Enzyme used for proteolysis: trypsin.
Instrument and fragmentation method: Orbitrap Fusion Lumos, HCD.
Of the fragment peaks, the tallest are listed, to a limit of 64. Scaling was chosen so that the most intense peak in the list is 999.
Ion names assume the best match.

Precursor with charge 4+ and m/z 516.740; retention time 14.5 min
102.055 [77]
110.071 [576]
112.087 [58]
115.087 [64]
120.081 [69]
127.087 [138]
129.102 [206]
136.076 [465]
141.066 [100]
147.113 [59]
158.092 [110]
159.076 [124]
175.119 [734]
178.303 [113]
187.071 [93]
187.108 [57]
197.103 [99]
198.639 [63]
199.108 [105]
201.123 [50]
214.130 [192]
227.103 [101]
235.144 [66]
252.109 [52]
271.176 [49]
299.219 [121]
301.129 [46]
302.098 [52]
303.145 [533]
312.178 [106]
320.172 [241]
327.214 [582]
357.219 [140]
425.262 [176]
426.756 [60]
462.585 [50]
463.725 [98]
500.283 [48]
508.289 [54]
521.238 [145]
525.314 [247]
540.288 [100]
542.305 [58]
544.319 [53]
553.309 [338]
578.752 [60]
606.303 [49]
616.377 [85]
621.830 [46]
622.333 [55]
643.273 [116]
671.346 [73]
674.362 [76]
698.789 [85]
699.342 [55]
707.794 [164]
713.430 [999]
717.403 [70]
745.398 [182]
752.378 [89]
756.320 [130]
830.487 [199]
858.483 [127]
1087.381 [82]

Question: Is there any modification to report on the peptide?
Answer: No modification to report.

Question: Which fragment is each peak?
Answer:
175.119 y_1
312.178 y_2
425.262 y_3
540.288 y_4
463.725 y_7++
521.238 y_8++
578.752 y_9++
643.273 y_10++
707.794 y_11++
756.320 y_12++
214.130 b_2
327.214 b_3
553.309 b_5
158.092 y_1-NH3
698.789 y_11-H2O++
197.103 b_2-NH3
299.219 a_3
525.314 a_5
199.108 int(PE-CO)
227.103 int(PE)
102.055 E immonium
110.071 H immonium
112.087 R-NH3 immonium

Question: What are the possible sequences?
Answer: GRLPEPEEDDRDDDLHR
Match probability: 99%
Next best: none close
Likely interfering peptide: YRPGTVALR/2 at m/z 516.80, with b_2 320.172, y_6 616.377, b_6 674.362, y_7 713.430, b_7 745.398, b_8 858.483